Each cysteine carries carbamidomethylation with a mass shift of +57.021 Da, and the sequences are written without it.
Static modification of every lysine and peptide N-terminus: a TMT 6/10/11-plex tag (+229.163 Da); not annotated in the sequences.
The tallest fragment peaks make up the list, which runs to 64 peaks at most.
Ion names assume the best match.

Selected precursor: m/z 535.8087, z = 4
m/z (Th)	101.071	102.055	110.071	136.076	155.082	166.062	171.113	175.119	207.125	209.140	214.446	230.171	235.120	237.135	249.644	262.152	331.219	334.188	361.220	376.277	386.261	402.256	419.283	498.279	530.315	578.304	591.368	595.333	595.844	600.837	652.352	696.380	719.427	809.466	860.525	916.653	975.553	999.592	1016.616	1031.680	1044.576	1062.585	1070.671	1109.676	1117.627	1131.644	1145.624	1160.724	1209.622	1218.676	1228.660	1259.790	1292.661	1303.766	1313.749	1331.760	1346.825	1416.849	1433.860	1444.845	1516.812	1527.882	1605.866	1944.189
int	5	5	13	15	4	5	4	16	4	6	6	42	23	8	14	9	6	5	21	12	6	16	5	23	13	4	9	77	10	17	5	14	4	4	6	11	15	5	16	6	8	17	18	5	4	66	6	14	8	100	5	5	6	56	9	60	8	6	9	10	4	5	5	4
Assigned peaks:
  101.071 immonium Q
  102.055 immonium E
  110.071 immonium H
  175.119 y(1)
  207.125 internal PH-CO
  209.140 internal HV-CO
  230.171 whole tag
  235.120 internal PH
  237.135 internal HV
  249.644 y(4)(2+)
  262.152 y(2)
  331.219 b(1)
  334.188 internal PHV
  361.220 y(3)
  402.256 b(2)
  498.279 y(4)
  530.315 b(3)
  578.304 y(5)-NH3
  595.333 y(5)
  600.837 b(7)-H2O(2+)
  696.380 y(6)
  809.466 y(7)
  999.592 b(5)-NH3
  1016.616 b(5)
  1131.644 b(6)
  1218.676 b(7)
  1303.766 a(8)
  1313.749 b(8)-H2O
  1331.760 b(8)
  1416.849 a(9)
  1444.845 b(9)
  1527.882 b(10)-H2O
Candidate: TAQEKDSLITPHVSR
ID confidence: confident, 99%
Alternatives: none
Modified residues: only the fixed ones; Formula: C87[13C]8H160N24[15N]2O29; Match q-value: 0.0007; Order taken from the database: E4-K5

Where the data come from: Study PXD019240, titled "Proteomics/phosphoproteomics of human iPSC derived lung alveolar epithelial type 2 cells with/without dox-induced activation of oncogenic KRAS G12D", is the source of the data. Species sampled: Homo sapiens. Sample details: strain: iPSC line with NKX2-1 GFP and SFTPC tdTomato reporters; material: iPSC-derived alveolar epithelial type 2 cells; genotype: doxycycline-inducible KRAS G12D in AAVS1; extract: whole proteome; tmt mix: doxycycline vs vehicle. Enzyme: trypsin. Which instrument? Q Exactive HF-X. Where isotope peaks gave a fragment's charge, it was converted to its singly charged m/z.